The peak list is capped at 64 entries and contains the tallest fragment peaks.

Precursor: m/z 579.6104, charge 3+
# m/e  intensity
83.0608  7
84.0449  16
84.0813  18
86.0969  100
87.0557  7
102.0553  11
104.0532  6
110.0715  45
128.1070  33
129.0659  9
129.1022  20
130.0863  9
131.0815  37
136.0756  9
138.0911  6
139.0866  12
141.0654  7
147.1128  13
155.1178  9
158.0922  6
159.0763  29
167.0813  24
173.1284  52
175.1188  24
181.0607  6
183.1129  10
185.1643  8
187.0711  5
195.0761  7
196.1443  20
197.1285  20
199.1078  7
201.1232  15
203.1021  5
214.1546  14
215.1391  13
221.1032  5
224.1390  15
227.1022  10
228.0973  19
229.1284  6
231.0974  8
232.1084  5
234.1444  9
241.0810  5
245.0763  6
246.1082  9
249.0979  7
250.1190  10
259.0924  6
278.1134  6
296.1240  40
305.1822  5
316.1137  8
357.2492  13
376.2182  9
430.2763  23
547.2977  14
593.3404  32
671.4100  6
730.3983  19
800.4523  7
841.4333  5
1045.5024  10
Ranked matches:
- VTEEMLEDKDWSVR 60%
- another sequence or form 40%
Measured neutral mass: 1735.809 Da
Marked peaks: 84.0449 -> E-H2O immonium, 84.0813 -> K-NH3 immonium, 86.0969 -> L/I immonium, 102.0553 -> E immonium, 104.0532 -> M immonium, 158.0922 -> y1-NH3, 173.1284 -> a2, 175.1188 -> y1, 183.1129 -> b2-H2O, 201.1232 -> b2, 547.2977 -> y4

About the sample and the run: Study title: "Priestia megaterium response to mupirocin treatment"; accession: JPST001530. The analysed material came from Priestia megaterium NBRC 15308 = ATCC 14581. Experimental condition: strain: NBRC 15308 (ATCC 14581). The peptides result from digestion with trypsin. Instrument of acquisition: Q Exactive.